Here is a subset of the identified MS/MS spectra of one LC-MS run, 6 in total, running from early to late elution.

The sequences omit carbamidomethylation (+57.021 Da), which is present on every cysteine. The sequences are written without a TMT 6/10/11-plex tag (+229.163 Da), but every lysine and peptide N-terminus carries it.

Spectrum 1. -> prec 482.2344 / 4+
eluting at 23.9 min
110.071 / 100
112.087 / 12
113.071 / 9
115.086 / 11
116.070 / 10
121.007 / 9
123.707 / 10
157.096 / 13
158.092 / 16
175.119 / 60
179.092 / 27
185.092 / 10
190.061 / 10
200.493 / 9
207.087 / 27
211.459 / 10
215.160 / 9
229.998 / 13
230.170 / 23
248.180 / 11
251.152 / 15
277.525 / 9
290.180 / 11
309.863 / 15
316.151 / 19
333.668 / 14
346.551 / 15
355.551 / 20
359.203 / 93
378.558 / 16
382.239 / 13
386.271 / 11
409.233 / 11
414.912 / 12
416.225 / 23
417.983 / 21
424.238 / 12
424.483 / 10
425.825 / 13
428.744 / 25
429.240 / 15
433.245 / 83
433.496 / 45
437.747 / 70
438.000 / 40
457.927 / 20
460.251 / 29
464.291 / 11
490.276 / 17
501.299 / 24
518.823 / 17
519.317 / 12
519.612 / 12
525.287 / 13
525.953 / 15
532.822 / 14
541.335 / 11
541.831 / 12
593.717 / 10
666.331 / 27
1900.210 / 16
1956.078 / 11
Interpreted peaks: 175.119 [y1+ +R]; 359.203 [y3+ +PS]; 460.251 [y4+ +T]; 386.271 [b1+ +R]; 501.299 [b2+ +D]; 251.152 [b2++]; 158.092 [y1-NH3+]; 666.331 [y6-H3PO4+]; 333.668 [y6-H3PO4++]; 464.291 [b4-H3PO4++]; 532.822 [b5-H3PO4++]; 110.071 [immonium H]; 112.087 [immonium R-NH3]; 230.170 [whole tag]
Best candidate: RDKS(ph)HS(ph)HTPSR (0.90); RDKS(ph)HSHT(ph)PSR (0.05)

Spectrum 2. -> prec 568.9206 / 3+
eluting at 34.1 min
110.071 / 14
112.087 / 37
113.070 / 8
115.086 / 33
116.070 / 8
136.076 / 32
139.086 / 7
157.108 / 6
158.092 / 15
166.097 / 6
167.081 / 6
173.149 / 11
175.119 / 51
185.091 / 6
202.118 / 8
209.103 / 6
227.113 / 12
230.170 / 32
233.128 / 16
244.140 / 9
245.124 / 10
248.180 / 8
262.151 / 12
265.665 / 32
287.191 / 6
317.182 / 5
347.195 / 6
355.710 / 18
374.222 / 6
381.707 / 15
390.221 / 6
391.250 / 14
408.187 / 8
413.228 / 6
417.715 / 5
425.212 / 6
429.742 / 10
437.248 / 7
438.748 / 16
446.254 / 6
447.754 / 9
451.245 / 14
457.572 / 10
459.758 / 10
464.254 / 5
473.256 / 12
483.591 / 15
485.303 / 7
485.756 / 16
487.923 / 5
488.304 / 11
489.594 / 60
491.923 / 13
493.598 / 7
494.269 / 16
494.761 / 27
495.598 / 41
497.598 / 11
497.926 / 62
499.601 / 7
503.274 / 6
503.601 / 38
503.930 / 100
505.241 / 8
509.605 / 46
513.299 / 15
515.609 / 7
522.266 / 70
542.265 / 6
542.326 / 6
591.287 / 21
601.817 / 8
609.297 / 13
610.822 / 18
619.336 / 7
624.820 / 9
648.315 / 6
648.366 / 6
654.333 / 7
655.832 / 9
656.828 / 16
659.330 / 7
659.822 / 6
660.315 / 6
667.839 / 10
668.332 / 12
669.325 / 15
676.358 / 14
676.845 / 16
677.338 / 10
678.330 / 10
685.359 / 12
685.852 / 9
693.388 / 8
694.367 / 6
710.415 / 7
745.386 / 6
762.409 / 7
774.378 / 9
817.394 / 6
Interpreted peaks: 175.119 [y1+ +R]; 262.151 [y2+ +S]; 425.212 [y3+ +Y]; 522.266 [y4+ +P]; 287.191 [b1+ +G]; 374.222 [b2+ +S]; 265.665 [b3++ +R]; 693.388 [b4+ +Y]; 347.195 [b4++]; 157.108 [y1-H2O+]; 158.092 [y1-NH3+]; 244.140 [y2-H2O+]; 245.124 [y2-NH3+]; 408.187 [y3-NH3+]; 505.241 [y4-NH3+]; 591.287 [y5-H3PO4+]; 513.299 [b3-NH3+]; 676.358 [b4-NH3+]; 762.409 [b5-H3PO4+]; 381.707 [b5-H3PO4++]; 459.758 [b6-H3PO4++]; 112.087 [immonium R-NH3]; 136.076 [immonium Y]; 230.170 [whole tag]
Best candidate: GSRYS(ph)RS(ph)PYSR (0.99)

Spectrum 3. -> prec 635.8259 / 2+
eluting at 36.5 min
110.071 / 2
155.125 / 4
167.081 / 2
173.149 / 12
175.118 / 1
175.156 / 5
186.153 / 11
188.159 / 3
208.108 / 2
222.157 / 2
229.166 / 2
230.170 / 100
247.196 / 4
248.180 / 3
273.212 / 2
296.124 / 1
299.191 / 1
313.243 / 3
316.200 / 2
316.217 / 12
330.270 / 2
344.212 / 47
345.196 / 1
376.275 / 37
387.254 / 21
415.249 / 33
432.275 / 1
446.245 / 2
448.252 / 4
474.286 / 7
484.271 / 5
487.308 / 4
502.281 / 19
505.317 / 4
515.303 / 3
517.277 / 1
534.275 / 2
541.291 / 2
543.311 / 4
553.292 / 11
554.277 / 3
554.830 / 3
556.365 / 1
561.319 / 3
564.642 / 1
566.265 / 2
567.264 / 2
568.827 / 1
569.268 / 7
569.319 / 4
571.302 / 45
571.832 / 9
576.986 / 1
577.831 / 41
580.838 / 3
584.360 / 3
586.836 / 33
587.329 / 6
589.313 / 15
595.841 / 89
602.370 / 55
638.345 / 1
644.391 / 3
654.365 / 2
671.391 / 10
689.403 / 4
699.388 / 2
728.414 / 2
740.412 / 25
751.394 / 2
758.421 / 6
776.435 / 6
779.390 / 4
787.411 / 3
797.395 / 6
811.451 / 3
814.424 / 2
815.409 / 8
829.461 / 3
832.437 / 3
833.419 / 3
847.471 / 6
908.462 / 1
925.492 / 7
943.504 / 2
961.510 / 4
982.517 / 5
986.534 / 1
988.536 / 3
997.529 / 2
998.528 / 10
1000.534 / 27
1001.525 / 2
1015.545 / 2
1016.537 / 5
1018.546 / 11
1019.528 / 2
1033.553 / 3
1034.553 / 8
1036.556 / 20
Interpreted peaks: 376.275 [y1+ +K]; 505.317 [y2+ +E]; 602.370 [y3+ +P]; 344.212 [b1+ +N]; 415.249 [b2+ +A]; 502.281 [b3+ +S]; 487.308 [y2-H2O+]; 584.360 [y3-H2O+]; 671.391 [y4-H3PO4+]; 758.421 [y5-H3PO4+]; 829.461 [y6-H3PO4+]; 484.271 [b3-H2O+]; 571.302 [b4-H3PO4+]; 797.395 [b6-H3PO4+]; 316.217 [a1+]; 387.254 [a2+]; 474.286 [a3+]; 586.836 [parent-H3PO4++]; 230.170 [whole tag]
Best candidate: NASS(ph)PEK (0.95)

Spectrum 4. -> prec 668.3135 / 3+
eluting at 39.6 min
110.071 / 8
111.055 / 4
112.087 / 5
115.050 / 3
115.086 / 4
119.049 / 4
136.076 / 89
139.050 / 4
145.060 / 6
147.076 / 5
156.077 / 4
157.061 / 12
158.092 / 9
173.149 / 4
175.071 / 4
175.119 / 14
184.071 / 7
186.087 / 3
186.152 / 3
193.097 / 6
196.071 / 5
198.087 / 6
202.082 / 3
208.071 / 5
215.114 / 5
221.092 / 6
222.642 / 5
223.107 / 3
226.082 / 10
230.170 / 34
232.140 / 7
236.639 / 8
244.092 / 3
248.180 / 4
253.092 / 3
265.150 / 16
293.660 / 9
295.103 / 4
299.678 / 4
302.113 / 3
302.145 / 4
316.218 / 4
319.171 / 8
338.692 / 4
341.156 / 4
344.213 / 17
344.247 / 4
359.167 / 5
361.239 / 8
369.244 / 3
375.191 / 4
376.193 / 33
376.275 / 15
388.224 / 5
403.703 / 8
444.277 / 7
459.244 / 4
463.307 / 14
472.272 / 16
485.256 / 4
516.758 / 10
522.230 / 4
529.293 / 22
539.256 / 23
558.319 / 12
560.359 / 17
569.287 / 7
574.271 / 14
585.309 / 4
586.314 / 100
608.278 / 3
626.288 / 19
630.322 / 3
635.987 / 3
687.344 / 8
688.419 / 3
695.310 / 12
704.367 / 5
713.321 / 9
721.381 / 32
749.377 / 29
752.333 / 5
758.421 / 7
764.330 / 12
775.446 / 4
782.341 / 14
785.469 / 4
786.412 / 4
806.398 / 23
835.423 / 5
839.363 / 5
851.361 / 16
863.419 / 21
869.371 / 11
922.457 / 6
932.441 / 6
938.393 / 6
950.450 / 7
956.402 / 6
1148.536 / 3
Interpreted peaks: 376.275 [y1+ +K]; 463.307 [y2+ +S]; 560.359 [y3+ +P]; 704.367 [b4+]; 459.244 [b6++ +VN]; 516.758 [b7++ +D]; 574.271 [b8++ +D]; 758.421 [y5-H3PO4+]; 630.322 [b3-NH3+]; 687.344 [b4-NH3+]; 786.412 [b5-NH3+]; 112.087 [immonium R-NH3]; 230.170 [whole tag]
Best candidate: RTCGVNDDES(ph)PSK (0.90)

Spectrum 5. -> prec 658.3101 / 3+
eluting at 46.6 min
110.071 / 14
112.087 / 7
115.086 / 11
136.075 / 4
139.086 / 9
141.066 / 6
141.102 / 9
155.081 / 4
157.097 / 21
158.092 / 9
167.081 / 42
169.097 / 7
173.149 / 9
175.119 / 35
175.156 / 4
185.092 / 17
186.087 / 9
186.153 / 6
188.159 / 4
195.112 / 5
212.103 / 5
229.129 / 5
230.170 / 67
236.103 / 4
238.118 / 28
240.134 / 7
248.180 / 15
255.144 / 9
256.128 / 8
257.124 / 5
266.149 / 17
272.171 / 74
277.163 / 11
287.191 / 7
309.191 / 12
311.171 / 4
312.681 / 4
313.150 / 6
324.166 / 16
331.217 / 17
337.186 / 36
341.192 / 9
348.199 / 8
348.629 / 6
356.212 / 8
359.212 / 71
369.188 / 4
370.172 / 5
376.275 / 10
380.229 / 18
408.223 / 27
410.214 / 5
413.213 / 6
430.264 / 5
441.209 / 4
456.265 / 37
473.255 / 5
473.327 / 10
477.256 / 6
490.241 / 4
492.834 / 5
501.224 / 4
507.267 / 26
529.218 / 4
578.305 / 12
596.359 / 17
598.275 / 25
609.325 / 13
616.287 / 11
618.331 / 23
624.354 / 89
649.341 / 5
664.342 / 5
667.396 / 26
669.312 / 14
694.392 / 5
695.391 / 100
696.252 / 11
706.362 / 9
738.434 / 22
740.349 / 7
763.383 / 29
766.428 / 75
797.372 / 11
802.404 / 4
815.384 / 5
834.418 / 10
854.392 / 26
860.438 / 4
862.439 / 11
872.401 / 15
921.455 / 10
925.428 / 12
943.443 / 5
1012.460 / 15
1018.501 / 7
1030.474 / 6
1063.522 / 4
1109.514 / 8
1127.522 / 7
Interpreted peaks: 175.119 [y1+ +R]; 272.171 [y2+ +P]; 696.252 [y5+ +PCS(ph)]; 348.629 [y5++]; 359.212 [b1+ +E]; 456.265 [b2+ +P]; 624.354 [b4+ +PA]; 695.391 [b5+ +A]; 766.428 [b6+ +A]; 158.092 [y1-NH3+]; 255.144 [y2-NH3+]; 341.192 [y3-H3PO4+]; 501.224 [y4-H3PO4+]; 598.275 [y5-H3PO4+]; 669.312 [y6-H3PO4+]; 740.349 [y7-H3PO4+]; 797.372 [y8-H3PO4+]; 854.392 [y9-H3PO4+]; 925.428 [y10-H3PO4+]; 1012.460 [y11-H3PO4+]; 1109.514 [y12-H3PO4+]; 331.217 [a1+]; 596.359 [a4+]; 667.396 [a5+]; 738.434 [a6+]; 141.102 [internal PA-CO]; 157.097 [internal PS-CO]; 167.081 [internal PS-H2O]; 169.097 [internal PA]; 185.092 [internal PS]; 186.087 [internal AGG]; 195.112 [internal PP]; 238.118 [internal APS-H2O]; 240.134 [internal PAA]; 256.128 [internal APS]; 257.124 [internal AGGA]; 266.149 [internal PPA]; 311.171 [internal PAAA]; 313.150 [internal PSAG]; 337.186 [internal PPAA]; 370.172 [internal PSAGG]; 408.223 [internal PPAAA]; 441.209 [internal PSAGGA]; 112.087 [immonium R-NH3]; 230.170 [whole tag]
Best candidate: EPPAAAPSAGGAAPCS(ph)PR (0.99)

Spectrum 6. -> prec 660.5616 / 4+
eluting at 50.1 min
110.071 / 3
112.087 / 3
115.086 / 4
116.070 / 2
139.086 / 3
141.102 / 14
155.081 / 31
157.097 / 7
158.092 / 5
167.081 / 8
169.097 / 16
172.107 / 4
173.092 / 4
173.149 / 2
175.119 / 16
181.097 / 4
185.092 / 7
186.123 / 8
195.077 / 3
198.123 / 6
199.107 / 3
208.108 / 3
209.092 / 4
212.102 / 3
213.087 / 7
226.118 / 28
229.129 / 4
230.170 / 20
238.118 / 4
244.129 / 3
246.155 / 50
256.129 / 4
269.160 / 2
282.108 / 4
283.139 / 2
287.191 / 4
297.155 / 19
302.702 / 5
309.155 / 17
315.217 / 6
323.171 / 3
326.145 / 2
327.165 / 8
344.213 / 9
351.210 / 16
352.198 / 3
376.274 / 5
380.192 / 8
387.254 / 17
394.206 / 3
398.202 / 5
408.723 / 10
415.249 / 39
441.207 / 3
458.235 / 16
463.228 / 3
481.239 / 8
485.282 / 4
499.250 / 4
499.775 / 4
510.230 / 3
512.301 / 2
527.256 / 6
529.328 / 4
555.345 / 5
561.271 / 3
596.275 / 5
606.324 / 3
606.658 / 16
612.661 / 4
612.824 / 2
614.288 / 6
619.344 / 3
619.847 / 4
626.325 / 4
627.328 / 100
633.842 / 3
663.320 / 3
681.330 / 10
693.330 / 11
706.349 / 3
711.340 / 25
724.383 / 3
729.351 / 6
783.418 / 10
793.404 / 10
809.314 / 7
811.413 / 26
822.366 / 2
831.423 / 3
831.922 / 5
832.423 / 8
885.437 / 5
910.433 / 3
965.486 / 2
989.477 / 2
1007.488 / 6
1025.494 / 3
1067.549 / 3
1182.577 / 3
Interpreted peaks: 175.119 [y1+ +R]; 246.155 [y2+ +A]; 181.097 [y3++ +D]; 458.235 [y4+ +P]; 809.314 [y7+ +PSS(ph)]; 287.191 [b1+ +G]; 344.213 [b2+ +G]; 415.249 [b3+ +A]; 512.301 [b4+ +P]; 627.328 [b5+ +D]; 724.383 [b6+ +P]; 811.413 [b7+ +S]; 965.486 [b9+ +PG]; 158.092 [y1-NH3+]; 229.129 [y2-NH3+]; 441.207 [y4-NH3+]; 527.256 [y5-H3PO4+]; 614.288 [y6-H3PO4+]; 711.340 [y7-H3PO4+]; 910.433 [y9-H3PO4+]; 1007.488 [y10-H3PO4+]; 793.404 [b7-H2O+]; 387.254 [a3+]; 783.418 [a7+]; 141.102 [internal AP-CO]; 155.081 [internal PG]; 157.097 [internal PS-CO]; 167.081 [internal PS-H2O]; 169.097 [internal AP]; 173.092 [internal AT]; 185.092 [internal PS]; 198.123 [internal QP-CO]; 199.107 [internal TP]; 213.087 [internal PD]; 226.118 [internal QP]; 238.118 [internal TPG-H2O]; 244.129 [internal ATA]; 256.129 [internal TPG]; 297.155 [internal PAQ]; 323.171 [internal PGAP]; 327.165 [internal PGAT]; 394.206 [internal PAQP]; 398.202 [internal PGATA]; 481.239 [internal PAQPS]; 499.250 [internal PGATAT]; 112.087 [immonium R-NH3]; 230.170 [whole tag]
Best candidate: GGAPDPSPGATATPGAPAQPSS(ph)PDAR (0.95)

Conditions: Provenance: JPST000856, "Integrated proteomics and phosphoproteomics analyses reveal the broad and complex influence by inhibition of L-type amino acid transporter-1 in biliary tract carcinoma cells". Sample organism: Homo sapiens. Experimental condition: strain: HuCCT1; material: biliary tract cancer cells; extract: IMAC phosphopeptide enrichment. The enzyme used for digestion was trypsin. Measurements were performed with Q Exactive as the instrument.